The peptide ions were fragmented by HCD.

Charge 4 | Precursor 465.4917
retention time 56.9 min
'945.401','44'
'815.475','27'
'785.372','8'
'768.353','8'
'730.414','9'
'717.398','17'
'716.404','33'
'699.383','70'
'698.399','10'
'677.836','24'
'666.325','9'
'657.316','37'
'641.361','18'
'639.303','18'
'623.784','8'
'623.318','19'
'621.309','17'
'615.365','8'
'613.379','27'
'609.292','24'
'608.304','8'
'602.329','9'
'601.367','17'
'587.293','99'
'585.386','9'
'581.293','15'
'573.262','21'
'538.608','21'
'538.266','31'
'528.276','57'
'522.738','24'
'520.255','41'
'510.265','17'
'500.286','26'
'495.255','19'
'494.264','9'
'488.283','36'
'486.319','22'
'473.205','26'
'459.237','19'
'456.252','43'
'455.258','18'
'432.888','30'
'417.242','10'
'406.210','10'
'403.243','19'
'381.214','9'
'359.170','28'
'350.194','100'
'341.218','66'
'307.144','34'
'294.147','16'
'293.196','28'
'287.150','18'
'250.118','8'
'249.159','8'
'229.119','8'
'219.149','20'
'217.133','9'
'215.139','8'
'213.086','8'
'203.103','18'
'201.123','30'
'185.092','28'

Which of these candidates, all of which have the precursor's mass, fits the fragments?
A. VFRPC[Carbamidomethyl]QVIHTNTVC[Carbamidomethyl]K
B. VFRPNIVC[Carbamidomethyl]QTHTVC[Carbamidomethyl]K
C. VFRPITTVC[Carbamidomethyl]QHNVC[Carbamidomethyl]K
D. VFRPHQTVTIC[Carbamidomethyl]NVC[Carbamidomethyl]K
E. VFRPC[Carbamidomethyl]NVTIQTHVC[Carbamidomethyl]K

Best fit: C
Compare the matched b and y ions: 6 for A, 6 for B, 15 for C, 6 for D and 5 for E.

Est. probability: 99%
Labelled peaks: y2 (307.144), y3 (406.210), y4 (520.255), y5 (657.316), y6 (785.372), y7 (945.401), y7(2+) (473.205), y8(2+) (522.738), y9(2+) (573.262), y10(2+) (623.784), y13(3+) (538.266), y14(3+) (587.293), b3 (403.243), b5 (613.379), b7 (815.475), y6-NH3 (768.353), a2 (219.149), a5 (585.386)